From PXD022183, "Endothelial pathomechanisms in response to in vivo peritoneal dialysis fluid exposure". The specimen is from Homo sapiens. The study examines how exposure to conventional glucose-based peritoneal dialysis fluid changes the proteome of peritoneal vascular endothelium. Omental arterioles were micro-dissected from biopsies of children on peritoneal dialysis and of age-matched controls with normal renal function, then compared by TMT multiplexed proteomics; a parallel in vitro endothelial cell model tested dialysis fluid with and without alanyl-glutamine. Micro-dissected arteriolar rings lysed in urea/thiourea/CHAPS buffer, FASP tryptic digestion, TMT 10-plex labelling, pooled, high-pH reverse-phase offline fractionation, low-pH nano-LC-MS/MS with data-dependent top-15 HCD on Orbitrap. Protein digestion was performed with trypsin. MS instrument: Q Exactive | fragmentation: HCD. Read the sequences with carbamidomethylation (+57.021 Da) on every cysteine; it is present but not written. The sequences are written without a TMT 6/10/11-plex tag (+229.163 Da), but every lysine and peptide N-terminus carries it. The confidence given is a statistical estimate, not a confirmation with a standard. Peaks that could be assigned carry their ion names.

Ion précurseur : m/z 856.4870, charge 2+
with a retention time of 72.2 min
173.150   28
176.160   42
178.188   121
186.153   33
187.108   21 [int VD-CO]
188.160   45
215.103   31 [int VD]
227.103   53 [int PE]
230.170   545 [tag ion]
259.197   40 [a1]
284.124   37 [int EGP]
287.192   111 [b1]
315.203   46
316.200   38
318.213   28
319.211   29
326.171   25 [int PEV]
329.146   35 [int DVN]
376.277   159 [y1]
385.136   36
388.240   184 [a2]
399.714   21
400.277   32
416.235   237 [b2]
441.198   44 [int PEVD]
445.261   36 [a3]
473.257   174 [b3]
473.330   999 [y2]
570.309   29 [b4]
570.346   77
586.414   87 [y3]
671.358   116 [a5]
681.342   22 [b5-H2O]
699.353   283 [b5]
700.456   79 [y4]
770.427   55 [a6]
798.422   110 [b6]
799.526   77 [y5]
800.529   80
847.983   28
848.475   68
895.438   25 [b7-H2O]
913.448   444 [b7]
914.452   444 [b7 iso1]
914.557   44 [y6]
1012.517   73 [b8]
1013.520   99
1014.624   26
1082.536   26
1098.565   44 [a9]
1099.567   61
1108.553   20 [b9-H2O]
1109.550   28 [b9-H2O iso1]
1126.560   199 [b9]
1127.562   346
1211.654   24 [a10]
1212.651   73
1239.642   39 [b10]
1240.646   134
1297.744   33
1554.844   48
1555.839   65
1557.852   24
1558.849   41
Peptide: GEGPEVDVNLPK (confident, 99%)
Chemical formula: C70[13C]8H128N16[15N]2O24
Calculated monoisotopic mass: 1710.9558 Da
Precursor error: +2.1 ppm
Backbone bonds with an ion: 11 of 11
Organism: Homo sapiens
Neutral mass: 1710.959 Da
Stretches of unproven order: none